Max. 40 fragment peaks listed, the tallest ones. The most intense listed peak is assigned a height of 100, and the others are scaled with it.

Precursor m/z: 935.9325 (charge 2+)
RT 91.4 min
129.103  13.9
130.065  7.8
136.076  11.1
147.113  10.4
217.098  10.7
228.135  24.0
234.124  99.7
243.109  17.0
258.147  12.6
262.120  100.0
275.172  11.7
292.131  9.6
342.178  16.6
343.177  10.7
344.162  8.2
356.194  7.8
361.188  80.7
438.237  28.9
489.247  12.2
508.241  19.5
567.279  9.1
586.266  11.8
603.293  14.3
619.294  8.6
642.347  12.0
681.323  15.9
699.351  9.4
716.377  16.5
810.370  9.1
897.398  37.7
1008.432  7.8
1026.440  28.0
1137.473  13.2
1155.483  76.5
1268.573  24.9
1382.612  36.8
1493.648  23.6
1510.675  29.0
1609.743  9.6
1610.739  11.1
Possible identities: {"NFVQNIEESENEYQK": "99%"}
Modifications: none | Error: +6.6 ppm | Cleavages seen: 13 of 14 | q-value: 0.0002 | Measured neutral mass: 1869.850 Da | Residues whose order the peaks leave open: N1-F2
Peaks accounted for:
y1-H2O 129.103
imm. Y 136.076
y1 147.113
int VQ 228.135
a2 234.124
int QN 243.109
y2-NH3 258.147
b2 262.120
y2 275.172
int YQ 292.131
int VQN 342.178
b3-H2O 343.177
b3-NH3 344.162
int QNI 356.194
b3 361.188
y3 438.237
b4 489.247
y4 567.279
b5-NH3 586.266
b5 603.293
y5 681.323
b6-NH3 699.351
b6 716.377
y6 810.370
y7 897.398
y8-H2O 1008.432
y8 1026.440
y9-H2O 1137.473
y9 1155.483
y10 1268.573
y11 1382.612
y12-NH3 1493.648
y12 1510.675
y13 1609.743
y13 M+1 1610.739

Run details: Origin (species): Nematostella vectensis. Three female polyps per tube frozen in liquid nitrogen, lysed in 8 M urea/400 mM ammonium bicarbonate, centrifuged, BCA assay; 10 µg protein analysed by LC-MS/MS on Q Exactive Plus, label-free quantification, technical triplicates. Experimental condition: material: whole polyps (3 females pooled); strain: North Carolina population; treatment: control (20 °C, normal conditions). Cleavage enzyme: trypsin. Fragmentation technique: HCD.